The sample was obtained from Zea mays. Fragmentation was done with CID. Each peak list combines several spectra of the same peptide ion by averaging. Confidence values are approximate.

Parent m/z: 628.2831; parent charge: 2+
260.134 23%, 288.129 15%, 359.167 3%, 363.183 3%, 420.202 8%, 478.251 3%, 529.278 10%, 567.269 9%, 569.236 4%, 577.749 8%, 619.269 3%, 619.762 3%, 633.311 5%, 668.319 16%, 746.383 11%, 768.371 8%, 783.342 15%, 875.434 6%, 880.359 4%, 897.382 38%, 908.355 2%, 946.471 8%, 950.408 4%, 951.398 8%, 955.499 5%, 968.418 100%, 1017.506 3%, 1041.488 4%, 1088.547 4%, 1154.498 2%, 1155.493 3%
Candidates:
1. TWANDTFGSEK, 99%
Modified residues: none
Molecular formula: C55H78N14O20
Explained intensity: 79%
Bond coverage: 8 of 10
What each peak is: 260.134 = a2; 288.129 = b2; 359.167 = b3; 363.183 = y3; 420.202 = y4; 567.269 = y5; 569.236 = y10-NH3^2+; 577.749 = y10^2+; 619.269 = prec-H2O^2+; 619.762 = prec-NH3^2+; 668.319 = y6; 783.342 = y7; 880.359 = y8-NH3; 897.382 = y8; 950.408 = y9-H2O; 951.398 = y9-NH3; 968.418 = y9; 1154.498 = y10; 1155.493 = y10 M+1